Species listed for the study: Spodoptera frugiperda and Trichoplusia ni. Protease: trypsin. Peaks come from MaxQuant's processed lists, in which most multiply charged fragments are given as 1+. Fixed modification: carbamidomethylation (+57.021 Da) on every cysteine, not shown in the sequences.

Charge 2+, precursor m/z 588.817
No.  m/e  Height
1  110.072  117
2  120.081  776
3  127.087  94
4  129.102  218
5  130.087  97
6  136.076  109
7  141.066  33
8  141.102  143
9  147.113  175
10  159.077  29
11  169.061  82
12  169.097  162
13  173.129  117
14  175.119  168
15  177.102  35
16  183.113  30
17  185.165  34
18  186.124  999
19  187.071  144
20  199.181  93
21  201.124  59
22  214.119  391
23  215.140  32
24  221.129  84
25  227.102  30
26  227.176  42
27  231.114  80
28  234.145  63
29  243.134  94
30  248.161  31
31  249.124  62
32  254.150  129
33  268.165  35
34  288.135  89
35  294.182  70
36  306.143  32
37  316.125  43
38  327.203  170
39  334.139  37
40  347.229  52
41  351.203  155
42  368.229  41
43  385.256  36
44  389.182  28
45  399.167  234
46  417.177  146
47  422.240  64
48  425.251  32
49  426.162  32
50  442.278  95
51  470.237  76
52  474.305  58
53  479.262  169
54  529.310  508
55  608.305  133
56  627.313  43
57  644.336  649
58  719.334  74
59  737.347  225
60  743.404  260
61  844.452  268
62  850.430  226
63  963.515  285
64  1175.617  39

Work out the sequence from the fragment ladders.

The precursor has m/z 588.817 and charge 2+, which gives a neutral mass of 1175.619 Da.

y ions: C-terminus first, starting mass water plus a proton (19.018):
y1 147.113: +128.095 = K
y2 294.182: +147.069 = F
y3 351.203: +57.021 = G
y4 422.240: +71.037 = A
y5 479.262: +57.022 = G
y6 608.305: +129.043 = E
y7 737.347: +129.042 = E
y8 850.430: +113.083 = L/I
y9 963.515: +113.085 = L/I
Last y ion to whole peptide (MH+): 213.11 = perhaps G + R, or N + V (order unknown)

b series | from N-terminus | start H+ (1.007):
b2 214.119: +213.112 = perhaps G + R, or N + V (order unknown)
b3 327.203: +113.084 = L/I

Reading, N- to C-terminus: {213.112}LLEEGAGFK (unresolved stretches are given as masses). Leu and Ile weigh the same, so both are written L.

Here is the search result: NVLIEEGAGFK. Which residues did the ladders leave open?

The gap of 213.112 is NV, calculated 213.111.
Its calculated mass is 1175.619 Da, and the precursor gives 1175.619.

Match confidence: firm
Peak annotations: a2 186.124 | imm. F 120.081 | b2 214.119 | y9 963.515 | y8 850.430 | y7 737.347 | y1-H2O 129.102 | y1 147.113 | b3 327.203 | y5 479.262 | y3 351.203 | internal EG 187.071 | y6 608.305 | y1-NH3 130.087 | internal IE 243.134 | internal LI-CO 199.181 | internal EG-H2O 169.061 | y7-H2O 719.334 | y2 294.182 | y4 422.240 | internal LI 227.176 | internal IE-CO 215.140 | internal EG-CO 159.077